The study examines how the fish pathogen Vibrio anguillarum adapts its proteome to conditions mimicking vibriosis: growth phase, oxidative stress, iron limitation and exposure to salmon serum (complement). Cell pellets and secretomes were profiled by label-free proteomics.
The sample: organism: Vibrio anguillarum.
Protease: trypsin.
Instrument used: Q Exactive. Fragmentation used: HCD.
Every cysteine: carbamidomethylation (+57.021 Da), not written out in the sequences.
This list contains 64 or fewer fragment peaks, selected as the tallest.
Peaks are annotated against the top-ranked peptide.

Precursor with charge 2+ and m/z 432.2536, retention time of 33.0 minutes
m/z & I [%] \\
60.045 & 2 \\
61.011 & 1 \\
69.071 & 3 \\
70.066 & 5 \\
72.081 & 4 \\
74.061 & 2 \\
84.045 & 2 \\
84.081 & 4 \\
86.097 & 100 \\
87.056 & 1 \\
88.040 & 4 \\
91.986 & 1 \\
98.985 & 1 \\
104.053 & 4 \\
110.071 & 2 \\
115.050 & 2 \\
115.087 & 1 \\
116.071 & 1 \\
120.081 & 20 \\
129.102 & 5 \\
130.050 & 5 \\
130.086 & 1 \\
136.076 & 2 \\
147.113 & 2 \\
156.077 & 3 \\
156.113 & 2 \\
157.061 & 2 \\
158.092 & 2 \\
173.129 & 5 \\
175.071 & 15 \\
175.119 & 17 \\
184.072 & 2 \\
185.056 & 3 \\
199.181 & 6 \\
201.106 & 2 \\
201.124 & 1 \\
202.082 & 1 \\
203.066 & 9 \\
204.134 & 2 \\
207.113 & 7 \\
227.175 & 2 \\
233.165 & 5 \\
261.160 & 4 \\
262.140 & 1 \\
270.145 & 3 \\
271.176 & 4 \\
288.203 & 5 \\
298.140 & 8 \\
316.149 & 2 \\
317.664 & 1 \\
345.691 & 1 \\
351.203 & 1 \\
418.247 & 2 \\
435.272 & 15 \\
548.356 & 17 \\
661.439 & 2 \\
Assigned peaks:
  60.045 immonium S
  86.097 immonium L/I
  88.040 a1
  120.081 immonium F
  158.092 y1-NH3
  173.129 SI-CO internal
  175.071 a2
  175.119 y1
  185.056 b2-H2O
  199.181 IL-CO internal
  201.124 SI internal
  203.066 b2
  227.175 IL internal
  233.165 LF-CO internal
  261.160 LF internal
  271.176 y2-NH3
  288.203 y2
  298.140 b3-H2O
  316.149 b3
  418.247 y3-NH3
  435.272 y3
  548.356 y4
  661.439 y5
Best candidate: DSILFIR (near certain)
Elemental formula: C40H66N10O11
Intensity explained: 76%
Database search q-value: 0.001
Termini: one end was not made by the enzyme